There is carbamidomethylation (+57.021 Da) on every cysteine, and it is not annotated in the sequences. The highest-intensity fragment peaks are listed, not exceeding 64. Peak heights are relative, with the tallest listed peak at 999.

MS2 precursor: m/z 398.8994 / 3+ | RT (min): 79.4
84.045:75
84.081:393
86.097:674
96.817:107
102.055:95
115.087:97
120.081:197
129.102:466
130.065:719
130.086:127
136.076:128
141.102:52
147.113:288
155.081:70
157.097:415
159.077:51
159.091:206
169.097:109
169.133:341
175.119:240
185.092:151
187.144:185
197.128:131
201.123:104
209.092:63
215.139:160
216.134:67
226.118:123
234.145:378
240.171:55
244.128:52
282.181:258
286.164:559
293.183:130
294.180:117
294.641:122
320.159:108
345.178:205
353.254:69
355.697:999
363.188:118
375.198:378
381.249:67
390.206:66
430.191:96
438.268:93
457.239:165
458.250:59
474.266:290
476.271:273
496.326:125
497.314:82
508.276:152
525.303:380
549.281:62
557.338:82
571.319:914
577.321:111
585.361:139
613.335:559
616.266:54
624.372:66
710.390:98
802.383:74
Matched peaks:
175.119: y1
375.198: y3
474.266: y4
571.319: y5
286.164: y5^2
244.128: b2
525.303: b5
624.372: b6
457.239: y4-NH3
226.118: b2-H2O
508.276: b5-NH3
216.134: a2
282.181: int. PAL
381.249: int. PALV
84.045: E-H2O immonium
84.081: K-NH3 immonium
86.097: L/I immonium
102.055: E immonium
Best hit: DKPALVPVAER
Confidence: very strong
Not ruled out: none
Modifications: none
Formula: C53H91N15O16
Calculated monoisotopic mass: 1193.6768 Da
Mass error: -0.4 ppm
Intensity explained: 37%
Measured neutral mass: 1193.676 Da
Order not fixed by the main ion series: D1-K2, P3-L5, A9-E10

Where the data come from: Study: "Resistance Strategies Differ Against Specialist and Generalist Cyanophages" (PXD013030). Sample details: organism: Synechococcus; treatment: cyanophage infection. Peptides were generated by digestion with trypsin. Recorded with HCD fragmentation (instrument: Q Exactive).